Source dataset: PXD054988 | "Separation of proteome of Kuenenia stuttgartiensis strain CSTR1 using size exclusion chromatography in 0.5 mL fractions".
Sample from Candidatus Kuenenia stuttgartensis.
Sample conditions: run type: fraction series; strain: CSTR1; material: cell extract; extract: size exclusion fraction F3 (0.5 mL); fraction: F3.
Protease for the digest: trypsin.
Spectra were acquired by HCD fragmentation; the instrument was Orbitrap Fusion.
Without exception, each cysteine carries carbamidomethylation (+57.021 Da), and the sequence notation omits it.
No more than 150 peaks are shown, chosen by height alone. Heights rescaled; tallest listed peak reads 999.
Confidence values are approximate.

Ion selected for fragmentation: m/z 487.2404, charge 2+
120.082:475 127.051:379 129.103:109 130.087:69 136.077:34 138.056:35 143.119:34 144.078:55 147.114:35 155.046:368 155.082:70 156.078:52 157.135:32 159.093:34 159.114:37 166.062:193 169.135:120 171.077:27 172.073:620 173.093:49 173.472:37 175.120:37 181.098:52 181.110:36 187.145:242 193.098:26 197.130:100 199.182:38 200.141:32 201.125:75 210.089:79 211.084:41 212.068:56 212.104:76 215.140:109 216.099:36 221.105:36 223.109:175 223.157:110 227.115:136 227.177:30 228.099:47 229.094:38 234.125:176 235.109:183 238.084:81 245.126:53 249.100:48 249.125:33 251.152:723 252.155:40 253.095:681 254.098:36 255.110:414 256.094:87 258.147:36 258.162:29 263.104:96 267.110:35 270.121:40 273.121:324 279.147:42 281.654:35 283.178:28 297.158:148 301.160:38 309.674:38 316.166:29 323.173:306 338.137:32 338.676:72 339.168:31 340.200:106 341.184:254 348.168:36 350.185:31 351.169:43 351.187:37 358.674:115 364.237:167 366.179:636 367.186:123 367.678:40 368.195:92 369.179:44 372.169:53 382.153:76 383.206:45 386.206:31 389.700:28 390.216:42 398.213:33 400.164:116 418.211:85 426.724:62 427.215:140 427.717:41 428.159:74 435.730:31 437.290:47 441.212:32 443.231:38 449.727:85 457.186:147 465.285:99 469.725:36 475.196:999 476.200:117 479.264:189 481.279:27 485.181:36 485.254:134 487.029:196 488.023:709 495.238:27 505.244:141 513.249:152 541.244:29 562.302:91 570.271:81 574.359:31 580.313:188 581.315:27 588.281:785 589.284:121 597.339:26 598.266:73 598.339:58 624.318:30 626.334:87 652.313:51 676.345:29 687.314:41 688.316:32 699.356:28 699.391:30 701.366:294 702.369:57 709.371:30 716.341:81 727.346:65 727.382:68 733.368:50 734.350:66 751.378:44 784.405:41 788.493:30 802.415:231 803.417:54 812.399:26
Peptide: GNTIIHDFG (99%)
PTMs: none | Backbone bonds with an ion: 7 of 8 | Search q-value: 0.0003 | Specificity: one end was not made by the enzyme | Order taken from the database: G1-N2
What each peak is:
imm(F)	120.082
a2	144.078
b2-NH3	155.046
b2	172.073
y2	223.109
y4-H2O++	229.094
a3	245.126
b3-H2O	255.110
b3-NH3	256.094
b3	273.121
b6-H2O++	309.674
y3	338.137
y6++	351.187
int(IIH)	364.237
int(IHD)	366.179
int(IHD) iso1	367.186
b7-NH3++	367.678
b4-H2O	368.195
b4-NH3	369.179
b4	386.206
int(HDF)	400.164
b8-NH3++	441.212
b8++	449.727
y4-H2O	457.186
int(TIIH)	465.285
y4	475.196
y4 iso1	476.200
int(IIHD)	479.264
b5-H2O	481.279
int(IHDF)	513.249
y5-H2O	570.271
y5	588.281
y5 iso1	589.284
y6	701.366
y6 iso1	702.369
b7-H2O	733.368
b7-NH3	734.350
b7	751.378
y7-H2O	784.405
y7	802.415
y7 iso1	803.417